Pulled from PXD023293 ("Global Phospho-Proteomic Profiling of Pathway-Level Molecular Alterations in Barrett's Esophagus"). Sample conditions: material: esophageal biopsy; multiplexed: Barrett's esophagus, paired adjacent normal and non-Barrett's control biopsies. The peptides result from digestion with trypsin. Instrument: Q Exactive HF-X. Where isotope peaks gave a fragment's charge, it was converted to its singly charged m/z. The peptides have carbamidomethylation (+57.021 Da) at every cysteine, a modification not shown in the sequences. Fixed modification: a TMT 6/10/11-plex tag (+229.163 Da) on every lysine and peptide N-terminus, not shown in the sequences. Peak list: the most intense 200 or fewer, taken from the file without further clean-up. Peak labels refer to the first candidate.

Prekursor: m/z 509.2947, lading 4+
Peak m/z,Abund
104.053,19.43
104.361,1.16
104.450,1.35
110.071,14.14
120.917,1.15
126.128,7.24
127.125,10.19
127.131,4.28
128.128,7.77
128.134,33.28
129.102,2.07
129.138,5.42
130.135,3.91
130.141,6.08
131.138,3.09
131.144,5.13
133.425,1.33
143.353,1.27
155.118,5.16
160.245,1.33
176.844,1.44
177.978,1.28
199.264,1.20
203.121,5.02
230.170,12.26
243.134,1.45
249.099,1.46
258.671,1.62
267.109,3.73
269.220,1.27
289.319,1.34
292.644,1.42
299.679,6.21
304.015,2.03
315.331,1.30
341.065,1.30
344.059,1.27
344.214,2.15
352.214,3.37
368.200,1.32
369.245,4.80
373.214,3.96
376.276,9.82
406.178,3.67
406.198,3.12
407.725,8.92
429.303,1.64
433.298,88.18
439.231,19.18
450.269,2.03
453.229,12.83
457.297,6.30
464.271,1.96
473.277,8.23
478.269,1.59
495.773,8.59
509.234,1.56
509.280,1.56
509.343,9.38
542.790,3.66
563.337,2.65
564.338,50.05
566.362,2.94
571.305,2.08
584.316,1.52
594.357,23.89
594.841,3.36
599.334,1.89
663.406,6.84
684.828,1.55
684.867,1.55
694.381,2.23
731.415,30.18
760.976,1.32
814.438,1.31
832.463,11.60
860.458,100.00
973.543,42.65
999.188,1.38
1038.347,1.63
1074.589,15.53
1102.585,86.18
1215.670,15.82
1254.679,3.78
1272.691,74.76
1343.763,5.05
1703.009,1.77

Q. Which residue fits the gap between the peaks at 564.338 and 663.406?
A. Gap of 99.068 observed, consistent with residue mass 99.068 for valine (V).

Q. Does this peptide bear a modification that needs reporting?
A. The answer is no.

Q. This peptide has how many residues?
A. Residue count: 14.

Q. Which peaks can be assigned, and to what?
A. b5 = 860.458, y2 = 433.298, b7 = 1102.585, b9 = 1272.691, y3 = 564.338, b6 = 973.543, reporter ion = 128.134, b4 = 731.415, b3 = 594.357, imm M = 104.053, b8 = 1215.670, a7 = 1074.589, imm H = 110.071, intact tag = 230.170, a5 = 832.463, reporter ion = 127.125, y1 = 376.276, reporter ion = 128.128, reporter ion = 126.128, y4 = 663.406, b2 = 457.297, reporter ion = 130.141, reporter ion = 129.138, reporter ion = 131.144, reporter ion = 127.131, reporter ion = 130.135, b9-H2O = 1254.679, int. HE = 267.109, b7-H2O²⁺ = 542.790, reporter ion = 131.138, a3 = 566.362, b1 = 344.214, b8-H2O²⁺ = 599.334, a2 = 429.303, b6-H2O²⁺ = 478.269, int. HELE = 509.234, int. HE-H2O = 249.099, int. EL = 243.134, b7³⁺ = 368.200

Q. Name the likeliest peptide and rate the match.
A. NLHHELELGVVMGK
Reliability: 99%

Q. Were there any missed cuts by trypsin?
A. None present.

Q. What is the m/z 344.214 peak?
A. That's b1 at m/z 344.214, in other words the first residue (N), charge 1+.

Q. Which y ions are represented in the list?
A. y1, y2, y3 and y4.

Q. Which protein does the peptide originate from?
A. Oxaloacetate tautomerase FAHD1, mitochondrial (FAHD1, Q6P587), residues 64 to 77.